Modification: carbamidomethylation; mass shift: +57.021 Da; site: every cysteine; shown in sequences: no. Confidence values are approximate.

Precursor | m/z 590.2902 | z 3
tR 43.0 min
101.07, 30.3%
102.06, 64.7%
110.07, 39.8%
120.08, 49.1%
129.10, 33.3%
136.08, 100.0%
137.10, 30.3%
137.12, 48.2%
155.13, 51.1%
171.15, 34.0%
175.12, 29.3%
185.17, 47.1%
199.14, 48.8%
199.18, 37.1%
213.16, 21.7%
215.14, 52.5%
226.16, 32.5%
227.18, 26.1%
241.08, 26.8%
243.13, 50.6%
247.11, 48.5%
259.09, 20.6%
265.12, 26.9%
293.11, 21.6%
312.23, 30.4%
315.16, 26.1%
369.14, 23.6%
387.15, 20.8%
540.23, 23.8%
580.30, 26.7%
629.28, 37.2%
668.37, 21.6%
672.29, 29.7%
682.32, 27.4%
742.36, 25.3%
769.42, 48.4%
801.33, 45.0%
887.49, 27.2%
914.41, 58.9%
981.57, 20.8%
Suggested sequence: LEEEQIILEDQNCK[Label:13C(6)15N(2)] [0.99]
PTMs: a heavy SILAC label on K14
Formula: C67[13C]6H121N17[15N]2O29S
Precursor mass error: +2.7 ppm
Share of listed intensity explained: 40%
Cleavages seen: 8 of 13
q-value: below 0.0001
Residues whose order the peaks leave open: L1-E2, E3-Q5, D10-N12
Fragment assignments:
101.07 immonium Q
102.06 immonium E
137.12 y1-H2O
155.13 y1
215.14 a2
243.13 b2
315.16 y2
369.14 internal-EEQ-H2O
387.15 internal-EEQ
540.23 y4-NH3
629.28 b5
672.29 y5
742.36 b6
801.33 y6
914.41 y7

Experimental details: Sample details: organism: Homo sapiens; hepatitis C virus; strain: Huh7.5; material: cell lysate streptavidin pull-down; extract: biotinylated proteins, streptavidin enrichment, in-gel trypsin digest. The digestion used trypsin. The mass spectrometer used was Q Exactive, with HCD as the fragmentation method.